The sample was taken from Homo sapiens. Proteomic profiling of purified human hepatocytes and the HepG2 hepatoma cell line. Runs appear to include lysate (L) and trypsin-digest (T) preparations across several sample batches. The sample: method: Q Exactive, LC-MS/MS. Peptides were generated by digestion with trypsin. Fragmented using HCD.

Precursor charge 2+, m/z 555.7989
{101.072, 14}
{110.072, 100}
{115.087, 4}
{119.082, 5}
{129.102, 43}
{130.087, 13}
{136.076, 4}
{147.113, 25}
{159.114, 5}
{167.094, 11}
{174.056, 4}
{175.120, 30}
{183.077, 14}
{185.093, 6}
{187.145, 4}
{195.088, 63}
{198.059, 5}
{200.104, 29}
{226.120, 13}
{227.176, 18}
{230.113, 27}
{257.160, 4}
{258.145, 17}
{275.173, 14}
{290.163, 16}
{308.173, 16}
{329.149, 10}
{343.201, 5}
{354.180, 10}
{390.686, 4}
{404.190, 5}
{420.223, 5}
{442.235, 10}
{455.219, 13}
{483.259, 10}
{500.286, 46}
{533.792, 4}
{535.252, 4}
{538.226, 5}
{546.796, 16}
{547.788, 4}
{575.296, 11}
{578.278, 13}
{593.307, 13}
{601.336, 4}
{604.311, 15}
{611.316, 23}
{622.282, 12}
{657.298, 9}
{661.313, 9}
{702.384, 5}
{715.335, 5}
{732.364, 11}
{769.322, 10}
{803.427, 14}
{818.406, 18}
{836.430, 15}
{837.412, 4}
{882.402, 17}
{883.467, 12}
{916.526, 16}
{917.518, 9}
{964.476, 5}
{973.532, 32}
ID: HGLTTTPQQK
How sure: high, 99%
Modified residues: none; Matched intensity: 62%; Taxon: Homo sapiens
Peak identities:
{101.072, 14} immonium Q
{110.072, 100} immonium H
{115.087, 4} ?
{119.082, 5} ?
{129.102, 43} y_1-H2O+
{130.087, 13} y_1-NH3+
{136.076, 4} ?
{147.113, 25} y_1+
{159.114, 5} ?
{167.094, 11} a_2+
{174.056, 4} ?
{175.120, 30} ?
{183.077, 14} ?
{185.093, 6} ?
{187.145, 4} ?
{195.088, 63} b_2+
{198.059, 5} ?
{200.104, 29} ?
{226.120, 13} internal PQ
{227.176, 18} ?
{230.113, 27} ?
{257.160, 4} y_2-H2O+
{258.145, 17} y_2-NH3+
{275.173, 14} y_2+
{290.163, 16} b_3-H2O+
{308.173, 16} b_3+
{329.149, 10} ?
{343.201, 5} ?
{354.180, 10} internal PQQ
{390.686, 4} ?
{404.190, 5} ?
{420.223, 5} ?
{442.235, 10} ?
{455.219, 13} ?
{483.259, 10} y_4-NH3+
{500.286, 46} y_4+
{533.792, 4} ?
{535.252, 4} ?
{538.226, 5} ?
{546.796, 16} precursor-H2O++
{547.788, 4} ?
{575.296, 11} ?
{578.278, 13} ?
{593.307, 13} b_6-H2O+
{601.336, 4} y_5+
{604.311, 15} ?
{611.316, 23} b_6+
{622.282, 12} ?
{657.298, 9} ?
{661.313, 9} ?
{702.384, 5} y_6+
{715.335, 5} ?
{732.364, 11} ?
{769.322, 10} ?
{803.427, 14} y_7+
{818.406, 18} b_8-H2O+
{836.430, 15} b_8+
{837.412, 4} ?
{882.402, 17} ?
{883.467, 12} ?
{916.526, 16} y_8+
{917.518, 9} ?
{964.476, 5} b_9+
{973.532, 32} y_9+
Likely interfering peptide: TQLM[Oxidation]SDGTSR, charge 2, m/z 556.26; its peaks: y_1+ 175.120, b_2+ 230.113, b_3+ 343.201, y_4+ 420.223, y_5+ 535.252, y_6+ 622.282, y_7+ 769.322, y_8+ 882.402